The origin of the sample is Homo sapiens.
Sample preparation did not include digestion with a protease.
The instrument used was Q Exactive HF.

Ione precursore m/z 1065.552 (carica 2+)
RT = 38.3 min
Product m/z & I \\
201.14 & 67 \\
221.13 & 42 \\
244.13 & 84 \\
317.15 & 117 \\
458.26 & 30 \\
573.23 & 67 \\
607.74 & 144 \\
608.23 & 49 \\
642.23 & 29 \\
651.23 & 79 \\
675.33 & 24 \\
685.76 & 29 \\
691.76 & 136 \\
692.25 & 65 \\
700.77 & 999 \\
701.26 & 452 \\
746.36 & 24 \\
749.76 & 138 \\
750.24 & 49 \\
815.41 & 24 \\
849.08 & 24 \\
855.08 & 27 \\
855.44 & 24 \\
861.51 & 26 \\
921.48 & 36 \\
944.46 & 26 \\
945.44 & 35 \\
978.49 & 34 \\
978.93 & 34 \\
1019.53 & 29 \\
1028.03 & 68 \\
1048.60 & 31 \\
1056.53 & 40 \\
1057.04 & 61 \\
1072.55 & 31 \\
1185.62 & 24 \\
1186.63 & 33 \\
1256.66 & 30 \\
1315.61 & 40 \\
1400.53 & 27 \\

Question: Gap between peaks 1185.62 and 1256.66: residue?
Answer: A residue mass of 71.04, that of alanine (A), matches the observed gap of 71.04.

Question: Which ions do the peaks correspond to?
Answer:
b4: 458.26
y6: 675.33
y7: 746.36
b7: 815.41
b16 2+: 921.48
b8: 944.46
y9: 945.44
b17 2+: 978.49
b18-NH3 2+: 1019.53
b18 2+: 1028.03
prec-H2O 2+: 1056.53
prec-NH3 2+: 1057.04
b9: 1072.55
b10: 1185.62
y11: 1186.63
b11: 1256.66

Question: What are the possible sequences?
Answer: {"KTIDDLEEKLAQAKEENVG": "99%"}